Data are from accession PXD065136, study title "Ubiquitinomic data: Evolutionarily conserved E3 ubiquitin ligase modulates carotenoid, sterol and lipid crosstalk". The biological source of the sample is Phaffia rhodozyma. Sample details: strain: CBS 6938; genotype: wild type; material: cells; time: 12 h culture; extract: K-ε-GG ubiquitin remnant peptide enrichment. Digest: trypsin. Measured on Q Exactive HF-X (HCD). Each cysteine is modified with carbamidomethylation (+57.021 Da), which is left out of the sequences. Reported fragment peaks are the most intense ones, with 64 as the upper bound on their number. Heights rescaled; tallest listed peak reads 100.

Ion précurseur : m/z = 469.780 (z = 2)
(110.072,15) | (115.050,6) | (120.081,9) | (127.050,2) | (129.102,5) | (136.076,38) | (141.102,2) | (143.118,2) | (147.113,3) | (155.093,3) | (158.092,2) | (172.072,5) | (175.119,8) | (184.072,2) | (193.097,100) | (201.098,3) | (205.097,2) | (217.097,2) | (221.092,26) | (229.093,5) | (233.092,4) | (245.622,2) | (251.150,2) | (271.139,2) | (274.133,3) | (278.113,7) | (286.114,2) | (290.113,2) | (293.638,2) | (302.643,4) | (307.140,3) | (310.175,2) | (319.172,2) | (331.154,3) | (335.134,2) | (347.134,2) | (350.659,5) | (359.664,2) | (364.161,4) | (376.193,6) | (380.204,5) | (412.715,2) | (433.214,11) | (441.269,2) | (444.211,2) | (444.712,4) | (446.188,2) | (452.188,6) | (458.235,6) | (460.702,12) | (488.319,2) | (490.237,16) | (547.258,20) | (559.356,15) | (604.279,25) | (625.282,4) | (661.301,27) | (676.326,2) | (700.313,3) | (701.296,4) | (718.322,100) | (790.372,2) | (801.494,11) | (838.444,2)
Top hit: HK(+114.04)AIVTR - high
Modifications: a diglycine remnant of ubiquitin on K2; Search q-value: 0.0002; Observed mass: 937.545 Da
Peak assignments: 110.072 = immonium H; 158.092 = y1-NH3; 175.119 = y1; 380.204 = b2; 488.319 = y4; 559.356 = y5; 801.494 = y6
Likely co-fragmented peptide: GYGGGGGGGGSR (2+, m/z 469.71): 221.092 = b2; 278.113 = b3; 319.172 = y3; 335.134 = b4; 376.193 = y4; 433.214 = y5; 490.237 = y6; 547.258 = y7; 604.279 = y8; 661.301 = y9; 718.322 = y10